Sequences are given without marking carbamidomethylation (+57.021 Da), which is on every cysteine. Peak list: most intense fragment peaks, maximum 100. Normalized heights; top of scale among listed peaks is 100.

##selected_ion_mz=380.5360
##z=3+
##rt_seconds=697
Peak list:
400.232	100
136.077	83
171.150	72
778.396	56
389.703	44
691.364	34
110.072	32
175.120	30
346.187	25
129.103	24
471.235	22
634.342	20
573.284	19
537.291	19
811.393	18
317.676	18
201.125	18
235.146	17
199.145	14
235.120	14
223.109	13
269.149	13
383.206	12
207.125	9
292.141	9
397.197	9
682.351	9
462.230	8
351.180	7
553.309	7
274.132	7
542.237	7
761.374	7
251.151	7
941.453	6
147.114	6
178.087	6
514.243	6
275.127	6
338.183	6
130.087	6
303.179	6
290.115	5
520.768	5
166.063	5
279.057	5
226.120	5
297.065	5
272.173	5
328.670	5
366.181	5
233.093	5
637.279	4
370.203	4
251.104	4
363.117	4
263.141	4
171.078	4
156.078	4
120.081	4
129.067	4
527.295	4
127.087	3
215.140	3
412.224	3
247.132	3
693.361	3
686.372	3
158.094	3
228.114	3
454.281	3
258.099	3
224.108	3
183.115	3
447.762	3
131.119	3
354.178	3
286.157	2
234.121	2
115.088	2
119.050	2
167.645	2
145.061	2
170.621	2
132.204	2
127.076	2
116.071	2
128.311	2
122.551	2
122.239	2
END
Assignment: VVYSGPHPQR
Confidence in the match: confident, 99%
Mods: none | Molecular formula: C51H78N16O14 | Error: -1.9 ppm | Share of listed intensity explained: 70% | Observed mass: 1138.586 Da
Fragment annotation: y(1) +R at 175.120; y(2) +Q at 303.179; y(3) +P at 400.232; y(4) +H at 537.291; y(4) 2+ at 269.149; y(5) +P at 634.342; y(5) 2+ at 317.676; y(6) +G at 691.364; y(6) 2+ at 346.187; y(7) +S at 778.396; y(7) 2+ at 389.703; y(8) 2+ +Y at 471.235; y(9) 2+ +V at 520.768; b(2) +VV at 199.145; y(1)-NH3 at 158.094; y(3)-NH3 at 383.206; y(7)-NH3 at 761.374; y(8)-H2O 2+ at 462.230; a(2) at 171.150; int. SG at 145.061; int. PH-CO at 207.125; int. YS-CO at 223.109; int. PQ at 226.120; int. YS-H2O at 233.093; int. PH at 235.120; int. VY-CO at 235.146; int. YS at 251.104; int. VY at 263.141; int. GPH at 292.141; Imm-H at 110.072; Imm-Y at 136.077

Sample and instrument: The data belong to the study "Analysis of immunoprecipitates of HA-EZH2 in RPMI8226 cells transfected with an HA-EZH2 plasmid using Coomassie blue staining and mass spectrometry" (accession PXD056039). Sampled organism(s): Homo sapiens. The proteins underwent trypsin digestion. The measurements used LTQ Orbitrap as the mass spectrometer and HCD for fragmentation.